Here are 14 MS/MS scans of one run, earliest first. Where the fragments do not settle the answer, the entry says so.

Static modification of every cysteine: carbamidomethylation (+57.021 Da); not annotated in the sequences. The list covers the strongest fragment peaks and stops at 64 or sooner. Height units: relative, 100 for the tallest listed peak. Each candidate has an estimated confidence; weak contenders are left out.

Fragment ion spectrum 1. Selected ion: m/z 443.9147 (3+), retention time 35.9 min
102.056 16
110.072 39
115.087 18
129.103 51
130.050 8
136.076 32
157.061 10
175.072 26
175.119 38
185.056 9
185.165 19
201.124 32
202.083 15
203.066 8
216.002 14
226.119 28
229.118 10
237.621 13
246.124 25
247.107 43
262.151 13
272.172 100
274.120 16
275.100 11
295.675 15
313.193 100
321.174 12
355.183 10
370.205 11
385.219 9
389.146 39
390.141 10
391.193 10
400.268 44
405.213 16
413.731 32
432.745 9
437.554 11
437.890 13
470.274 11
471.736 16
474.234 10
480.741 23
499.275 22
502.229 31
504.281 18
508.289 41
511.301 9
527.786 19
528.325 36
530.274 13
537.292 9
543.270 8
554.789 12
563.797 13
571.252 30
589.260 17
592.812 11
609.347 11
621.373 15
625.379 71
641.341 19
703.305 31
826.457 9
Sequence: KQVSEHIAVYR
Posterior probability: 90%
Alternatives: none in contention
Fragment matches: [(508.29, "y4"), (110.07, "H immonium"), (175.12, "y1"), (136.08, "Y immonium"), (102.06, "E immonium"), (621.37, "y5"), (592.81, "y10-NH3 2+"), (355.18, "b6 2+"), (537.29, "y9 2+")]

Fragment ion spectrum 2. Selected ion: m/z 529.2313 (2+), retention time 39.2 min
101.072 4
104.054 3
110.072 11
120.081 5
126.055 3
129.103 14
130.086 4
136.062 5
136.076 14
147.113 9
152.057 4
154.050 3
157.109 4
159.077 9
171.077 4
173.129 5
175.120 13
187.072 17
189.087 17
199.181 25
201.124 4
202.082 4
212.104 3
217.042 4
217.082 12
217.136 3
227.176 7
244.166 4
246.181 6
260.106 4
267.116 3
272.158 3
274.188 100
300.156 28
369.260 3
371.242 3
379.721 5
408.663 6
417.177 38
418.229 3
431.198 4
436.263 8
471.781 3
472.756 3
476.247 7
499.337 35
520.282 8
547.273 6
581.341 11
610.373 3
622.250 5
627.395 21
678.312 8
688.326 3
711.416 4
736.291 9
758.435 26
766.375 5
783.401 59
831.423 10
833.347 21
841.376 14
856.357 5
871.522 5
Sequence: SEYMEGDVK
Posterior probability: 90%
Alternatives: none in contention
Fragment matches: [(189.09, "a2"), (136.08, "Y immonium"), (841.38, "y7"), (129.10, "y1-H2O"), (217.08, "b2"), (147.11, "y1"), (678.31, "y6"), (246.18, "y2"), (547.27, "y5"), (130.09, "y1-NH3"), (104.05, "M immonium"), (418.23, "y4")]
Apparently also in the isolation window: DALMQPVRK, 2+, precursor 529.30. Ions: b2 187.07, b3 300.16, b4 431.20, y4 499.34, y5 627.40, y6 758.44, y7 871.52

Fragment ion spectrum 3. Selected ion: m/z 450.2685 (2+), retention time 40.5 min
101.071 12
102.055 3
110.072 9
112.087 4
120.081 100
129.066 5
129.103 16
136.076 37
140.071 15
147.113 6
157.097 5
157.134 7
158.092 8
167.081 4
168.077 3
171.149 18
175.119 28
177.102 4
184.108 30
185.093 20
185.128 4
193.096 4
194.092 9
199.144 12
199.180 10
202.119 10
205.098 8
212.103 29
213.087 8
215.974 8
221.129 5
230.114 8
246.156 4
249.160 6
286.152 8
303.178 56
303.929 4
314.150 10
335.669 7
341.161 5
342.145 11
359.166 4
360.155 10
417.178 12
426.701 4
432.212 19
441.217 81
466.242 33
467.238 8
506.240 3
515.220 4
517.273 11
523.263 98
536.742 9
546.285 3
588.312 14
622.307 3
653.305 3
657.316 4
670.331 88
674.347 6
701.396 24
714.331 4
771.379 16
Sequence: VVLASASPR
Posterior probability: 90%
Alternatives: none in contention
Fragment matches: [(175.12, "y1"), (701.40, "y7"), (171.15, "a2"), (588.31, "y6"), (199.14, "b2"), (517.27, "y5"), (158.09, "y1-NH3"), (112.09, "R-NH3 immonium")]

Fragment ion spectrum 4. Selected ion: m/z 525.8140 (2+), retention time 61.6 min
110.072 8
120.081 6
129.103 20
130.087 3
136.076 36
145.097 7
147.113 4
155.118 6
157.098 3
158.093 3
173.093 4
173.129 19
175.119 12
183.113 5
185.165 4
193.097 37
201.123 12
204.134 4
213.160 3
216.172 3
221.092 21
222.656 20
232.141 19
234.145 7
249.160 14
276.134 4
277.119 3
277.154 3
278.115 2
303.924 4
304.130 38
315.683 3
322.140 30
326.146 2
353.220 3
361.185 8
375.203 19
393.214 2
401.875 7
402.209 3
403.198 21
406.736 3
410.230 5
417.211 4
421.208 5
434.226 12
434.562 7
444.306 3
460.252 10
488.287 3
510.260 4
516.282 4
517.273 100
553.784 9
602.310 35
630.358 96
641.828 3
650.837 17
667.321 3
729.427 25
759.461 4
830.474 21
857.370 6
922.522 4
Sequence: KYLESLIGK
Posterior probability: 90%
Alternatives: YKITDIIGK, probability 5%
Fragment matches (best match): [(517.27, "b4-NH3"), (136.08, "Y immonium"), (830.47, "b7-NH3"), (129.10, "y1-H2O"), (204.13, "y2"), (147.11, "y1"), (516.28, "b4-H2O"), (759.46, "y7"), (922.52, "y8"), (130.09, "y1-NH3")]
Apparently also in the isolation window: GYTVLGVEGR, 2+, precursor 525.78. Ions: y1 175.12, b2 221.09, y2 232.14, b3 322.14, y3 361.19, b4 421.21, y4 460.25, y6 630.36, y7 729.43

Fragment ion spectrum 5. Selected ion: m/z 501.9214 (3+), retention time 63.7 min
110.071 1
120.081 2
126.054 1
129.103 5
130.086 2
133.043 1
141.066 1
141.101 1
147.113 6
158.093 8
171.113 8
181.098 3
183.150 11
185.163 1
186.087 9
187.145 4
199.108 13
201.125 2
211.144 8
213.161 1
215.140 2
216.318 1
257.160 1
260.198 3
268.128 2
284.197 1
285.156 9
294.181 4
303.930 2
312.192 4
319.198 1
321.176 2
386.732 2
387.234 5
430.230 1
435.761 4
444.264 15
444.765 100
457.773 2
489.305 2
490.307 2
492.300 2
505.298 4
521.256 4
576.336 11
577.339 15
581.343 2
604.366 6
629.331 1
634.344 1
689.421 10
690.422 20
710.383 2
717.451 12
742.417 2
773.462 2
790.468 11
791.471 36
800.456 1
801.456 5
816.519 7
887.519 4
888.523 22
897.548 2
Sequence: DLRPVECLSDATK
Posterior probability: 90%
Alternatives: none in contention
Fragment matches: [(147.11, "y1"), (129.10, "y1-H2O"), (521.26, "y5"), (710.38, "b6"), (130.09, "y1-NH3"), (581.34, "b5"), (201.13, "a2"), (133.04, "C(cam) immonium"), (634.34, "y6"), (319.20, "y3")]
Apparently also in the isolation window: IPTISTQLK, 2+, precursor 500.81. Ions: b2 211.14, y2 260.20, b3 312.19, y4 489.31, y5 576.34, y6 689.42, y7 790.47, y8 887.52

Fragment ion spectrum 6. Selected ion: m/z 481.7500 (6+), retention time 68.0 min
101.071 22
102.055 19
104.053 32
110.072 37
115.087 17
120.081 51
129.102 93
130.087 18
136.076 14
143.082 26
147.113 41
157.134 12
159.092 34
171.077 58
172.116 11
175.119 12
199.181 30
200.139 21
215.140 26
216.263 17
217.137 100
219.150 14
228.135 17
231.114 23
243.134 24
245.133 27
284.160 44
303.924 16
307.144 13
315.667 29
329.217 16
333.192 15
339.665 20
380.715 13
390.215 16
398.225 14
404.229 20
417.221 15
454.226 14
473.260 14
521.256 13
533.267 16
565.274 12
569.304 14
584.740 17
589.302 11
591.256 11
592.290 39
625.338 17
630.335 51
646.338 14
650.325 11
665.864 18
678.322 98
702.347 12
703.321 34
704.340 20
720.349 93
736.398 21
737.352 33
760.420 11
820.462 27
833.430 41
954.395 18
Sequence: IETWHKPDLGTQENVHKLEPEAWK
Posterior probability: 90%
Alternatives: none in contention
Fragment matches: [(129.10, "y1-H2O"), (630.34, "y5"), (147.11, "y1"), (110.07, "H immonium"), (159.09, "W immonium"), (315.67, "y5 2+"), (215.14, "a2"), (243.13, "b2"), (101.07, "Q immonium"), (404.23, "y3"), (102.06, "E immonium"), (130.09, "y1-NH3"), (533.27, "y4"), (333.19, "y2"), (569.30, "y9 2+"), (589.30, "b10 2+")]
Apparently also in the isolation window: MLQAMGWK, 2+, precursor 482.74. Ions: b2 245.13, y3 390.22, y4 521.26, y5 592.29, y6 720.35, y7 833.43

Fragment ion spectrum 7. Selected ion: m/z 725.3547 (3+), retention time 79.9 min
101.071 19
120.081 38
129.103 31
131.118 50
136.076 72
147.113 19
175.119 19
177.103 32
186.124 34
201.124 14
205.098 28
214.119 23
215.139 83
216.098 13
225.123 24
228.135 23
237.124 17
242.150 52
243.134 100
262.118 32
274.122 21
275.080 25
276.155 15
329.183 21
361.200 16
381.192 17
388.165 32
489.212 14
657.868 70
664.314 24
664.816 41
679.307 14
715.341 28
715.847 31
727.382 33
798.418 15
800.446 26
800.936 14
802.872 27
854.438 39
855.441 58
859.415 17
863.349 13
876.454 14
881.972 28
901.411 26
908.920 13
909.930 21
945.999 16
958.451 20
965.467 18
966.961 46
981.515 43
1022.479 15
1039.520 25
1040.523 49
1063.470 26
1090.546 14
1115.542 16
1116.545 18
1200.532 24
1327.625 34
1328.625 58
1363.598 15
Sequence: LQNTLIQYHSIEEDEWR
Posterior probability: 99%
Alternatives: none in contention
Fragment matches: [(136.08, "Y immonium"), (242.15, "b2"), (966.96, "y15 2+"), (388.17, "internal YHS"), (802.87, "y12 2+"), (1063.47, "y8"), (225.12, "b2-NH3"), (1200.53, "y9"), (909.93, "y14 2+"), (329.18, "internal NTL"), (958.45, "y15-NH3 2+"), (175.12, "y1"), (101.07, "Q immonium"), (859.42, "y13 2+"), (361.20, "y2"), (1363.60, "y10"), (1022.48, "y16-NH3 2+"), (863.35, "y6")]

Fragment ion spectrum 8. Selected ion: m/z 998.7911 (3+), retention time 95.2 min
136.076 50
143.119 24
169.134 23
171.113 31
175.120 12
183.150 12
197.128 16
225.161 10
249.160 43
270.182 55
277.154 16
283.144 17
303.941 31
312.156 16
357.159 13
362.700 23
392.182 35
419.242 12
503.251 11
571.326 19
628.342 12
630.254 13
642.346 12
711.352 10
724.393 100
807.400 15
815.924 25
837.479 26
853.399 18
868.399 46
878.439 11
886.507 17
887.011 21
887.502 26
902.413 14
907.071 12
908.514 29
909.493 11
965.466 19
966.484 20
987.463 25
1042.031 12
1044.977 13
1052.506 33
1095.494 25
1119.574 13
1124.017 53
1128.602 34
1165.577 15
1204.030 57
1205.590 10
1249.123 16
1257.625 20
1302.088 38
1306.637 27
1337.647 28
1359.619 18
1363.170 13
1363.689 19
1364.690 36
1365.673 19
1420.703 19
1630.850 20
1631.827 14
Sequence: IYDPVCGTDGITYANECVLCFENRK
Posterior probability: 90%
Alternatives: none in contention
Fragment matches: [(1204.03, "y20 2+"), (1124.02, "y19 2+"), (136.08, "Y immonium"), (868.40, "y22 3+"), (249.16, "a2"), (1302.09, "y22 2+"), (392.18, "b3"), (1095.49, "y18 2+"), (987.46, "y16 2+"), (966.48, "y7"), (853.40, "y6"), (312.16, "internal DPV"), (277.15, "b2"), (902.41, "y14 2+"), (357.16, "internal PVC"), (1044.98, "y17 2+"), (630.25, "internal PVCGTD")]

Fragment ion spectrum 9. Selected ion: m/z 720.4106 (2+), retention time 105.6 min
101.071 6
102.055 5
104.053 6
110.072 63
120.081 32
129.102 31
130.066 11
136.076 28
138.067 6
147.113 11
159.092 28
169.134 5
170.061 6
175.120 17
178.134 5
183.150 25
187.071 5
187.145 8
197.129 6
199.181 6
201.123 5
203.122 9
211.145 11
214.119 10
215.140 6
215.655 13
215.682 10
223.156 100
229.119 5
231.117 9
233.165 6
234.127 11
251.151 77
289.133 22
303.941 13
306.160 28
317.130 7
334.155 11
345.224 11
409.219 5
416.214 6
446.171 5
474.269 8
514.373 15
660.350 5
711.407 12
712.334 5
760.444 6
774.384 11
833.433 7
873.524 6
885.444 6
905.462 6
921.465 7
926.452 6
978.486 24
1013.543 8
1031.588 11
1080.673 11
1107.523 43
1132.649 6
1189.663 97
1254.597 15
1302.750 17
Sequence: HIGTSAIMDLLLR
Posterior probability: 90%
Alternatives: none in contention
Fragment matches: [(223.16, "a2"), (1189.66, "y11"), (251.15, "b2"), (110.07, "H immonium"), (175.12, "y1"), (1302.75, "y12"), (514.37, "y4"), (711.41, "p-H2O 2+"), (1031.59, "y9"), (873.52, "y7"), (1132.65, "y10"), (760.44, "y6"), (104.05, "M immonium"), (926.45, "b9"), (201.12, "internal DL-CO"), (409.22, "b4"), (229.12, "internal DL")]
Apparently also in the isolation window: WFEGFNWEGLR, 2+, precursor 720.84. Ions: b2 334.16, y3 345.22, y4 474.27, y5 660.35, y7 921.47, y8 978.49, y9 1107.52, y10 1254.60

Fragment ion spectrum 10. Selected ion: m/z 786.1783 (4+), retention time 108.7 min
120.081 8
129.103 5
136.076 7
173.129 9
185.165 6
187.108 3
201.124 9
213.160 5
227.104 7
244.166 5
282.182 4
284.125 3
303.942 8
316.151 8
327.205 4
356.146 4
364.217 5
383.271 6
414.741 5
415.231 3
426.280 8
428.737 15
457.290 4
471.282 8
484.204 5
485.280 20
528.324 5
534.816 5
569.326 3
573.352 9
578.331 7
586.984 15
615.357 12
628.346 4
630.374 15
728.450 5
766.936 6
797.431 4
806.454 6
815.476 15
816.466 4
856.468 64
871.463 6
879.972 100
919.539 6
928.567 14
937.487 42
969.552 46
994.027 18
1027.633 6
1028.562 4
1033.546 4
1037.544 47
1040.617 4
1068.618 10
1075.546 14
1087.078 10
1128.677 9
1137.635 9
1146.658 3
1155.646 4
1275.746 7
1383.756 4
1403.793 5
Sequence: ARVVFGPELVSLDPEEQFTVLSLSAGRPK
Posterior probability: 99%
Alternatives: none in contention
Fragment matches: [(879.97, "y16 2+"), (856.47, "b8"), (1037.54, "y19 2+"), (969.55, "b9"), (937.49, "y17 2+"), (485.28, "b9 2+"), (994.03, "y18 2+"), (428.74, "b8 2+"), (815.48, "y8"), (630.37, "b6"), (586.98, "y16 3+"), (928.57, "y9"), (615.36, "y6"), (1068.62, "b10"), (1087.08, "y20 2+"), (173.13, "internal SL-CO"), (201.12, "internal SL"), (573.35, "b5"), (1128.68, "y11"), (1137.64, "b11-H2O"), (316.15, "internal SLD"), (426.28, "b4"), (120.08, "F immonium"), (227.10, "internal PE"), (1275.75, "y12"), (578.33, "b11 2+"), (871.46, "y16-NH3 2+"), (1027.63, "y10"), (766.94, "y14 2+"), (244.17, "y2"), (728.45, "y7"), (364.22, "b7 2+"), (484.20, "internal PEEQ"), (129.10, "y1-H2O"), (528.32, "y5"), (534.82, "b10 2+"), (1403.79, "y13"), (356.15, "internal PEE"), (1383.76, "b13"), (457.29, "y4"), (1155.65, "b11"), (569.33, "b11-H2O 2+"), (284.13, "internal GPE"), (187.11, "internal VS")]
Apparently also in the isolation window: VINVNLIGTFNVIR, 2+, precursor 786.47. Ions: b2 213.16, b3 327.21, y7 806.45, y8 919.54, y10 1146.66

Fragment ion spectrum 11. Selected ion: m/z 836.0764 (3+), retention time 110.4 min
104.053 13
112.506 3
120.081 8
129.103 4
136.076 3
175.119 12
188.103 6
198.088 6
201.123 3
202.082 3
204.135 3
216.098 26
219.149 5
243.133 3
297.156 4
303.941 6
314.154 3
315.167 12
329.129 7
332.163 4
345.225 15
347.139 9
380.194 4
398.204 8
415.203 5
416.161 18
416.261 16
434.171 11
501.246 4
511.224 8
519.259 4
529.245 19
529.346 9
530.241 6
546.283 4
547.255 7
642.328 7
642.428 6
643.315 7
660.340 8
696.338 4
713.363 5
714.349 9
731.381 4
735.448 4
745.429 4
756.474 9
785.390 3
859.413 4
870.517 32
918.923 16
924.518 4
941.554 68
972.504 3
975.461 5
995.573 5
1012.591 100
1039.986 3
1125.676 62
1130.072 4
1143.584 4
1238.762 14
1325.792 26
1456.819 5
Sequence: NSLIELPEDYSCLLNQASHFR
Posterior probability: 90%
Alternatives: none in contention
Fragment matches: [(918.92, "y15 2+"), (315.17, "b3"), (175.12, "y1"), (120.08, "F immonium"), (975.46, "y16 2+"), (297.16, "b3-H2O"), (546.28, "y4"), (859.41, "y7"), (1039.99, "y17 2+"), (202.08, "b2"), (972.50, "y8"), (136.08, "Y immonium")]
Apparently also in the isolation window: NTMSLLAANNLLAGLR, 2+, precursor 836.47. Ions: b2 216.10, y3 345.23, b3 347.14, y4 416.26, b4 434.17, y5 529.35, b5 547.26, y6 642.43, b6 660.34, b7 731.38, y7 756.47, y8 870.52, y9 941.55, y10 1012.59, y11 1125.68, b11 1143.58, y12 1238.76, y13 1325.79

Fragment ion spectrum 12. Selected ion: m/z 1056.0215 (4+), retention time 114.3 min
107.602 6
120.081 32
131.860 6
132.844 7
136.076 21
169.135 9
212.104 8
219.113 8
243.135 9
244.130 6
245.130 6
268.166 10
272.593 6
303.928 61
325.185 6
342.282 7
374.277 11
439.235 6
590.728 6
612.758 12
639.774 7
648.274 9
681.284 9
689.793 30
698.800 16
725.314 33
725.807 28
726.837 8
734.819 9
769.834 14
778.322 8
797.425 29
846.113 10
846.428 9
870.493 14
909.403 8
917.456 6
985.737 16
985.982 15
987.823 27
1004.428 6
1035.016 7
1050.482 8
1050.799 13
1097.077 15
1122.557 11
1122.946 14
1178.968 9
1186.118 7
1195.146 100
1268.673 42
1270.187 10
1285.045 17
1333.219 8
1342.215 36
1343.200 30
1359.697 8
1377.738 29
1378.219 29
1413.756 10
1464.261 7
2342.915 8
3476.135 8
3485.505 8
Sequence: ATIANM[Oxidation]CPEYGATAAFFPVDEVSIAYLLQTGREEDKVK
Posterior probability: 60%
Alternatives: none in contention
Fragment matches: [(1195.15, "y21 2+"), (1268.67, "y22 2+"), (1342.22, "y23 2+"), (120.08, "F immonium"), (1377.74, "y24 2+"), (136.08, "Y immonium"), (1097.08, "y19 2+"), (374.28, "y3"), (846.11, "y22 3+"), (268.17, "b3-H2O"), (778.32, "b7"), (1333.22, "y23-H2O 2+"), (1186.12, "y21-H2O 2+"), (1004.43, "b9"), (244.13, "internal ATA")]

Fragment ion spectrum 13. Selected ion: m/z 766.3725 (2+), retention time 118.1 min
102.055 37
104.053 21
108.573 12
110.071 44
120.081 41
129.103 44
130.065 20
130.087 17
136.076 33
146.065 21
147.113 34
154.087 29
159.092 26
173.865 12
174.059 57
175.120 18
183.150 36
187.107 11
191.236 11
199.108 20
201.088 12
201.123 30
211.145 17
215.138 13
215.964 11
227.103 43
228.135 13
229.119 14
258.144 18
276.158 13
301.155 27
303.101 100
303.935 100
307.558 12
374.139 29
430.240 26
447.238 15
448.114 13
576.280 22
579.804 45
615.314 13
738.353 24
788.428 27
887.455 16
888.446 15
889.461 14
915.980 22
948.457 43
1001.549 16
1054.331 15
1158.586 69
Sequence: [Acetyl]-MEAPICLVENWK
Posterior probability: 99%
Alternatives: none in contention
Fragment matches: [(303.10, "b2"), (1158.59, "y9"), (174.06, "b1"), (579.80, "y9 2+"), (129.10, "y1-H2O"), (948.46, "y7"), (102.06, "E immonium"), (147.11, "y1"), (374.14, "b3"), (788.43, "y6"), (159.09, "W immonium"), (576.28, "y4"), (104.05, "M immonium"), (146.07, "a1"), (130.09, "y1-NH3"), (447.24, "y3"), (615.31, "y10 2+")]

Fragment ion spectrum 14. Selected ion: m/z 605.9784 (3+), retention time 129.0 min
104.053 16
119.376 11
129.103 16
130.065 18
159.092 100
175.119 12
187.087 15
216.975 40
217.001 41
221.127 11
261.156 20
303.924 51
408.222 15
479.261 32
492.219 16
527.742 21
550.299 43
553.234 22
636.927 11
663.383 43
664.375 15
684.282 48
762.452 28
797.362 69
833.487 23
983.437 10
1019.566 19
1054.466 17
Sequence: HNATEMIWAVLAAFNK
Posterior probability: 99%
Alternatives: none in contention
Fragment matches: [(159.09, "W immonium"), (797.36, "b7"), (684.28, "b6"), (663.38, "y6"), (550.30, "y5"), (479.26, "y4"), (762.45, "y7"), (833.49, "y8"), (553.23, "b5"), (527.74, "b9 2+"), (261.16, "y2"), (1019.57, "y9"), (1054.47, "b9"), (492.22, "b8 2+"), (129.10, "y1-H2O"), (104.05, "M immonium"), (408.22, "y3"), (983.44, "b8")]

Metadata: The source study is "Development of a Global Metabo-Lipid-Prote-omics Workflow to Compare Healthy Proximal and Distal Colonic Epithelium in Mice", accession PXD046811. The sample was sourced from Mus musculus. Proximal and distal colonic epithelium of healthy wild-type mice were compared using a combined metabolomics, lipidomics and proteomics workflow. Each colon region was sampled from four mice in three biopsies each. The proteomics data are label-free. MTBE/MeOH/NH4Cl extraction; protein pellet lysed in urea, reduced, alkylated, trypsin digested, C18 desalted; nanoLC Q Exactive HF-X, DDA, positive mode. The sample: genotype: wild type; health: healthy. Proteins were subjected to digestion with trypsin. Which instrument and fragmentation? Q Exactive HF-X and HCD.